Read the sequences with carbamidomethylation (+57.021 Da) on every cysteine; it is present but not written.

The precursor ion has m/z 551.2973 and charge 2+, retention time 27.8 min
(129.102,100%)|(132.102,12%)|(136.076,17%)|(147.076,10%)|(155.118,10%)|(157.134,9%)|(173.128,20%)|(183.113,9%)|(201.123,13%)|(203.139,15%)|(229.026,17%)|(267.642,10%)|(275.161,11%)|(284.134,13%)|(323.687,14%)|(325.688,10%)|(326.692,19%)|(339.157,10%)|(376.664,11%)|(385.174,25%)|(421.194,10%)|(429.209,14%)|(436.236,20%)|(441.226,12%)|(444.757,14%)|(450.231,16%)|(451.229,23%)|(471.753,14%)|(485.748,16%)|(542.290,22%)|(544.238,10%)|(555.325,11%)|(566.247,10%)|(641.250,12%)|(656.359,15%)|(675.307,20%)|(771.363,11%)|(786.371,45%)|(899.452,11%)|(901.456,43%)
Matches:
1. KANDDNKIAL (0.99)
PTMs: none
Formula: C46H80N14O17
Error: -2.3 ppm
Bonds covered: 5 of 9
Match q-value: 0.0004
Protein's organism: Homo sapiens
Observed mass: 1100.580 Da
Residues the ladder does not order: K1-D4, N6-K7
Matched peaks: [(132.102, "y1"), (203.139, "y2"), (429.209, "b4"), (544.238, "b5"), (786.371, "b7"), (899.452, "b8"), (450.231, "b8^2"), (485.748, "b9^2"), (656.359, "y6-17"), (183.113, "b2-17"), (641.250, "b6-17"), (385.174, "b7-17^2"), (441.226, "b8-18^2"), (542.290, "p-18^2")]

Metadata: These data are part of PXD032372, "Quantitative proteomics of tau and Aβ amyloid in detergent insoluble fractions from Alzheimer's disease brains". The sample was prepared from Homo sapiens. 1% sarkosyl extraction of frontal cortex, 100,000g pellet, trypsin or Lys-N digestion, stable isotope labelled standards, label-free LC-MS/MS on Orbitrap. The sample: material: frontal cortex; clinical group: Alzheimer's disease. The protease here was Lys-N. Note that the data were acquired on Orbitrap Eclipse with HCD fragmentation.